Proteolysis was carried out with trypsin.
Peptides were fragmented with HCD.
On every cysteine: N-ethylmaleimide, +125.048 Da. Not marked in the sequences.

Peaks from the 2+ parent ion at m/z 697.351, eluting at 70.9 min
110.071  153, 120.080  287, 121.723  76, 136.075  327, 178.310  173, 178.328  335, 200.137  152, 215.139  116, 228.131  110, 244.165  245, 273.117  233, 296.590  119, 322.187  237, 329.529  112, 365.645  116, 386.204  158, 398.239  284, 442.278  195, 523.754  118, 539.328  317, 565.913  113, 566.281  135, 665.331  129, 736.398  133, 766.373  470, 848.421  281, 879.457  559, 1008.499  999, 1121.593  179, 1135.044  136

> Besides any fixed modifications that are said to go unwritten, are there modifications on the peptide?
No modification to report.

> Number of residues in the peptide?
Residues: 12.

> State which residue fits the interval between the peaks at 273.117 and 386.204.
Spacing 113.087 -> leucine or isoleucine (L/I), residue mass 113.084.

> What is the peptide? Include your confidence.
SANIELTIDDFR (firm)

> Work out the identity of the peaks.
imm F (120.080), internal LT (215.139), b3 (273.117), y2 (322.187), b4 (386.204), y5 (665.331), y6 (766.373), y7 (879.457), y8 (1008.499), y9 (1121.593)

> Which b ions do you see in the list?
b3 and b4.

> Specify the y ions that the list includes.
y2, y5, y6, y7, y8 and y9.

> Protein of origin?
dihydroxy-acid dehydratase (RHTO0S_10e06634g, A0A061B5G8, Rhodotorula toruloides), residues 311 to 322; the same sequence is also encoded elsewhere (other genes: 2).

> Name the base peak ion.
m/z 1008.499 corresponds to y8, i.e. the last 8 residues (ELTIDDFR), charge 1+.